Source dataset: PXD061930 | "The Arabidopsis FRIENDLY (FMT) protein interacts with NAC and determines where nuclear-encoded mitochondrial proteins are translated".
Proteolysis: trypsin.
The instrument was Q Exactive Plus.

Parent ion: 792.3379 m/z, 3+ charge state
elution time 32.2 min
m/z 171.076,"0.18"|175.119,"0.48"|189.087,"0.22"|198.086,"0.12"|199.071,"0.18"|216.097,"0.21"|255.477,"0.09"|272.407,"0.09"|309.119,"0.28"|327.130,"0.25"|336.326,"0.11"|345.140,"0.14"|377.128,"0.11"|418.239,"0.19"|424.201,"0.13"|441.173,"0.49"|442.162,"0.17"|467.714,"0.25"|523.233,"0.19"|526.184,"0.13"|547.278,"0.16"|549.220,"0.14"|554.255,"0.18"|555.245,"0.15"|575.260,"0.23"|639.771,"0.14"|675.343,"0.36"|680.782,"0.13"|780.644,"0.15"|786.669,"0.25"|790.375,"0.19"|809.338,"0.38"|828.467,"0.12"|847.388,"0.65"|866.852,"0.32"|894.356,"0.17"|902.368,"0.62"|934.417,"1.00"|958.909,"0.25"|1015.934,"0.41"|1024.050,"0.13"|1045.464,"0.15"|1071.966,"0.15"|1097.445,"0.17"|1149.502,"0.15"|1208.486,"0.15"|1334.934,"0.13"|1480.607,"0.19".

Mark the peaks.
y1+ 175.119
a2+ 189.087
int. SQ-H2O 198.086
b2-H2O+ 199.071
int. SQ 216.097
b3-H2O+ 327.130
b3+ 345.140
y3+ 418.239
y7++ 424.201
b4-H2O+ 441.173
b4-NH3+ 442.162
y8++ 467.714
y9-NH3++ 523.233
y4+ 547.278
b10++ 549.220
b5-H2O+ 554.255
b5-NH3+ 555.245
y10++ 575.260
y11++ 639.771
y5+ 675.343
p-NH3+++ 786.669
y6+ 790.375
y14++ 809.338
y7+ 847.388
y15++ 866.852
y16++ 902.368
y8+ 934.417
y17++ 958.909
y18++ 1015.934
y9-NH3+ 1045.464
b10+ 1097.445
y10+ 1149.502
b11-H2O+ 1208.486
y13+ 1480.607

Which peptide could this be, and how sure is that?
ESQNLADHSDESQSGDQEKDR, confident